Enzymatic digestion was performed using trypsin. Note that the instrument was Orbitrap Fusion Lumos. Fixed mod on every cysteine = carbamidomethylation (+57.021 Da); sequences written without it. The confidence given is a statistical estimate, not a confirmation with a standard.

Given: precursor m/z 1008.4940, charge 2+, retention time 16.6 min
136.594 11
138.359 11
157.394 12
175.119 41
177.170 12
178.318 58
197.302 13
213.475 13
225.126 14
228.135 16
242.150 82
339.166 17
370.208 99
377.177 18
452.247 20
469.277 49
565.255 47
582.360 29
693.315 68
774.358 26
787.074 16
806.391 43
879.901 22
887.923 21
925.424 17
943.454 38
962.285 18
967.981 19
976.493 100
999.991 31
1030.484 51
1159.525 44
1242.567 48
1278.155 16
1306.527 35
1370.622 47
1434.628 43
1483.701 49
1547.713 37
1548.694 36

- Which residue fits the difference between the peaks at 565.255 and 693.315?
  A residue mass of 128.059, that of glutamine (Q), matches the observed gap of 128.060.

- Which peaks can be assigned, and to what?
  y1: 175.119
y3: 377.177
y5: 565.255
y6: 693.315
y8: 943.454
y9: 1030.484
y10: 1159.525
y12: 1434.628
y13: 1547.713
y13^2: 774.358
y15^2: 887.923
b2: 242.150
b3: 370.208
b4: 469.277
b5: 582.360
y11-64: 1242.567
y12-64: 1370.622
b2-17: 225.126
b4-17: 452.247
precursor-64^2: 976.493
internal QV: 228.135

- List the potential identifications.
  LQQVLQM[Oxidation]ESHIQSTSDR (0.99)

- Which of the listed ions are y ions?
  y1, y3, y5, y6, y8, y9, y10, y12, y13 and y15.

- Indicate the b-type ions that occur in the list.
  b2, b3, b4 and b5.